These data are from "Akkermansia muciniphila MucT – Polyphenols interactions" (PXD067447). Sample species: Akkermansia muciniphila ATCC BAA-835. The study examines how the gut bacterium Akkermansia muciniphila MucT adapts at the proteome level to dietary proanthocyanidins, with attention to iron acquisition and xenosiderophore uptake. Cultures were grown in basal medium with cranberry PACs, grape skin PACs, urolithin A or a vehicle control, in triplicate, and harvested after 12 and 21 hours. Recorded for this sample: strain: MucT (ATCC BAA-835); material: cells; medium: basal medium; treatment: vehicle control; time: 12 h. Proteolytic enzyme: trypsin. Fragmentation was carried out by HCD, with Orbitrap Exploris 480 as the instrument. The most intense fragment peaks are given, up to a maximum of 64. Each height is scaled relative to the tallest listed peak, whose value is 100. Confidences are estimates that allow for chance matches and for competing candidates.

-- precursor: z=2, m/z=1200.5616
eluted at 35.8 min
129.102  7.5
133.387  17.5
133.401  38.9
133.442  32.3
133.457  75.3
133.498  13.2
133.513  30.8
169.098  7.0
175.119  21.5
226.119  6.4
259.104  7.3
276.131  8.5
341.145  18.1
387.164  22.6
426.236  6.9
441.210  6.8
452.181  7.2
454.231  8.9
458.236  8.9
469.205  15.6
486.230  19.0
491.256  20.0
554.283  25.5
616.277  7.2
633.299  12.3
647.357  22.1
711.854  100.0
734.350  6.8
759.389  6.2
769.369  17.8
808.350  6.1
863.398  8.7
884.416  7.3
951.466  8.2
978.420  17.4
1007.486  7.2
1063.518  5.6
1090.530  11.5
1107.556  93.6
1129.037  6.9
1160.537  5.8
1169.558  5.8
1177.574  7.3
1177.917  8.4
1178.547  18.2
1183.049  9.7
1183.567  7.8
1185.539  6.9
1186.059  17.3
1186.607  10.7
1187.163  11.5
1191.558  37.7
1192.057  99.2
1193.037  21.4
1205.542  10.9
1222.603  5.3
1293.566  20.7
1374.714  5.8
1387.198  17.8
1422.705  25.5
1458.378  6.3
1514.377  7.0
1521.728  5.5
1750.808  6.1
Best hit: SGNQVFTEDSIDSMIERGTSAR (confidence 0.99)
Modified residues: none; Molecular formula: C97H158N30O39S; Monoisotopic mass: 2399.1023 Da; Precursor error: +2.6 ppm; Bonds covered: 12 of 21; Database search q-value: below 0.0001; Protein: Type II and III secretion system protein (Amuc_1638, B2UM14); Location: 530-551; Residues the ladder does not order: S1-N3, S10-I11, S13-E16, G18-A21
Ions assigned: 711.854 y13^2+, 1192.057 precursor-17^2+, 1107.556 y10, 1191.558 precursor-18^2+, 1422.705 y13, 387.164 b4, 647.357 y6, 175.119 y1, 1293.566 b12, 491.256 y5, 486.230 b5, 1178.547 b11, 769.369 y14^2+, 978.420 b9, 469.205 b5-17, 633.299 b6, 1090.530 y10-17, 1205.542 y11-17, 458.236 a5, 863.398 b8, 259.104 b3, 884.416 y16^2+, 1007.486 y18^2+, 616.277 b6-17, 734.350 b7, 759.389 y7-17, 1750.808 y16-17, 1160.537 b11-18, 1222.603 y11